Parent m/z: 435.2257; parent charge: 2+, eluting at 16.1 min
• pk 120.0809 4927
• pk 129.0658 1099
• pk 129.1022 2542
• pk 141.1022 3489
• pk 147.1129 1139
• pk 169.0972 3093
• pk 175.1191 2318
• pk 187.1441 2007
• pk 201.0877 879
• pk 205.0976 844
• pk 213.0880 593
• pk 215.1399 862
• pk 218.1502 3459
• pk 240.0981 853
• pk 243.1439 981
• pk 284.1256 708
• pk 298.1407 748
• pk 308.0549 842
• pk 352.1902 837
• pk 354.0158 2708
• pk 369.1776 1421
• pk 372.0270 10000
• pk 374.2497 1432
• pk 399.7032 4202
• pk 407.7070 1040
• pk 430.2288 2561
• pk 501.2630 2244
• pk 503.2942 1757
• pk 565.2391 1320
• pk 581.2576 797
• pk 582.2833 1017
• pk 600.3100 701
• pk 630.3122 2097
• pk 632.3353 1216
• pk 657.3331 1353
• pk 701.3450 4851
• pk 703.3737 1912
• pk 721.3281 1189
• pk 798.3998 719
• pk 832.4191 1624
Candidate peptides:
* APAEAPDAK | fairly high, 90%
Modified residues: none
Precursor error: +9.0 ppm
Share of listed intensity explained: 43%
Observed mass: 868.437 Da
Termini: one end was not made by the enzyme
Peaks accounted for: y7 = 701.3450, y8(2+) = 399.7032, a2 = 141.1022, y2 = 218.1502, b2 = 169.0972, y4 = 430.2288, y1-18 = 129.1022, y5 = 501.2630, y6 = 630.3122, b4 = 369.1776, y1 = 147.1129, int(PAEAPD) = 581.2576, int(PAE) = 298.1407, y8 = 798.3998, int(APD) = 284.1256

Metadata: Source organism: Homo sapiens. RNA pull-down with biotinylated antisense probes and streptavidin beads from A549 lysate; SDS-PAGE, Coomassie stain, in-gel reduction, alkylation and trypsin digestion, C18 ZipTip desalting; nanoLC-MS/MS on Orbitrap (Q Exactive); Proteome Discoverer 1.4. Recorded for this sample: strain: A549; material: cell lysate pull-down eluate. Enzyme used for proteolysis: trypsin. Instrument = Q Exactive; fragmentation = HCD.